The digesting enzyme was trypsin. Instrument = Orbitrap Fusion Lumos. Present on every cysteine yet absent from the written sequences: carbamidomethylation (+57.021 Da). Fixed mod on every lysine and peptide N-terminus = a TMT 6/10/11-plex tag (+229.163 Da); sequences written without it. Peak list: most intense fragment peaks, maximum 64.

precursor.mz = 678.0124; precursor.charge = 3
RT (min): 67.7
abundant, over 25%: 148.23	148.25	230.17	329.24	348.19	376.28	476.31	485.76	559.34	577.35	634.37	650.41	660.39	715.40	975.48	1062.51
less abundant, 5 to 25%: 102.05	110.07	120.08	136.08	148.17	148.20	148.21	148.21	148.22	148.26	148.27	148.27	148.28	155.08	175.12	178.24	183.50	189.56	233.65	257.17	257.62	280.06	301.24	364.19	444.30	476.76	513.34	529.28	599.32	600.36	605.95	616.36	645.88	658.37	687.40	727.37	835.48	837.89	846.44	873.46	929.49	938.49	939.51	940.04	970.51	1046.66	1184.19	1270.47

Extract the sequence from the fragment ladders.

Precursor record: m/z 678.0124 | charge 3+ | neutral mass 2031.015 Da.

y series, reading in from the C-terminus, initial value water plus a proton (19.018):
y1 376.28: +357.26 = K(+229.16)
y2 513.34: +137.06 = H
y3 600.36: +87.02 = S
y4 687.40: +87.04 = S
y 873.46: +186.06 = a gap consistent with W, or A + D, or E + G
y 970.51: +97.05 = P
From the last y ion up to MH+: 1061.51 = residues not identified by this step

The b ladder begins at 1.007 (a proton) and is read from the N-terminus:
b 658.37: +657.36 = residues not identified by this step
b 715.40: +57.03 = G
b 846.44: +131.04 = M
b 975.48: +129.04 = E
b 1062.51: +87.03 = S

These singly charged ions give only part of the sequence: <657.36>GMESP<186.06>SSHK.

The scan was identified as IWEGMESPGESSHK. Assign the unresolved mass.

- (+229.16)-IWE: calculated 657.369, observed 657.36
- GE: calculated 186.064, observed 186.06
Calculated mass 2031.014 Da; observed 2031.015 Da.

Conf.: 99%
Peak identities: y1 = 376.28, y2 = 513.34, y2^2 = 257.17, y3 = 600.36, y4 = 687.40, y6 = 873.46, y7 = 970.51, y7^2 = 485.76, y8^2 = 529.28, b3 = 658.37, b4 = 715.40, b5 = 846.44, b6 = 975.48, b7 = 1062.51, y7-H2O^2 = 476.76, Imm-E = 102.05, Imm-H = 110.07, tag ion = 230.17